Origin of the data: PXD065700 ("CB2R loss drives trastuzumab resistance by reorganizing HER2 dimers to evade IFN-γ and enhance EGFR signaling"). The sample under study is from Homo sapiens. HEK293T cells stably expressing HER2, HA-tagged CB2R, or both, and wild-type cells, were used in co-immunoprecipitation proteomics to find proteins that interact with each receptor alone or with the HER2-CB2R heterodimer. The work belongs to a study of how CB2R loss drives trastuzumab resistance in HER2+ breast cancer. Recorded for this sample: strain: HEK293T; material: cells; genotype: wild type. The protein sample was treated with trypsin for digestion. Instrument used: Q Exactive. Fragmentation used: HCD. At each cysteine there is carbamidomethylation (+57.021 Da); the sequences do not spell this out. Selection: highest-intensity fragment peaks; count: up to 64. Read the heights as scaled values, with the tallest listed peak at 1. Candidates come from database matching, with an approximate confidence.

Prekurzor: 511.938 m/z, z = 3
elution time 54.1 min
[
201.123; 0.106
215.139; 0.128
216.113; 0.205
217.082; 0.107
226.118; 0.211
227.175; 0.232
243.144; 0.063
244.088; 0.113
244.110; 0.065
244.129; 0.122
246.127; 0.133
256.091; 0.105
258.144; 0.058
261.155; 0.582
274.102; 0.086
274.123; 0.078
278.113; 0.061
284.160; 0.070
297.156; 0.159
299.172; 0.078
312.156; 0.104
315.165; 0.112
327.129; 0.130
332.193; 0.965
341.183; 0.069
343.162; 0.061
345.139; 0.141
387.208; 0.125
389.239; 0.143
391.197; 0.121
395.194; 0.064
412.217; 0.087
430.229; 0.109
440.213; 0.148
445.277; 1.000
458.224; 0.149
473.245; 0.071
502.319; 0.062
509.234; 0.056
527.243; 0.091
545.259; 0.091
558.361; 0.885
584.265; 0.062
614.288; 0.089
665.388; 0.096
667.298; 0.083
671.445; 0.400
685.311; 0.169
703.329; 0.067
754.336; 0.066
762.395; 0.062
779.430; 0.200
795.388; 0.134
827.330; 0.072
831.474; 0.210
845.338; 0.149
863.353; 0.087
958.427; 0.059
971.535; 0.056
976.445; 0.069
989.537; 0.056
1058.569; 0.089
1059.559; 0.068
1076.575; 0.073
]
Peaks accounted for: 261.155 y2, 332.193 y3, 445.277 y4, 558.361 y5, 671.445 y6, 831.474 y7, 989.537 y9, 1076.575 y10, 345.139 b4, 458.224 b5, 545.259 b6, 703.329 b8, 863.353 b9, 976.445 b10, 243.144 y2-H2O, 244.129 y2-NH3, 315.165 y3-NH3, 971.535 y9-H2O, 1058.569 y10-H2O, 1059.559 y10-NH3, 327.129 b4-H2O, 440.213 b5-H2O, 527.243 b6-H2O, 584.265 b7-H2O, 685.311 b8-H2O, 845.338 b9-H2O, 958.427 b10-H2O, 430.229 a5, 201.123 internal LS, 215.139 internal TL, 217.082 internal DT, 227.175 internal LL, 246.127 internal CL-CO, 256.091 internal GDT-H2O, 258.144 internal LSG, 274.102 internal GDT, 274.123 internal CL, 299.172 internal IAN, 387.208 internal CLL
Proposed peptide: AGDTLSGTCLLIANK (prob. 99%)
Mods: only the fixed ones
Theoretical neutral mass: 1532.7868 Da
Explained intensity: 75%
Bond coverage: 9 of 14
Protein: Histone-arginine methyltransferase CARM1 (CARM1, Q86X55)
Protein positions: 430-444
Residues the ladder does not order: A1-T4, G7-T8, N14-K15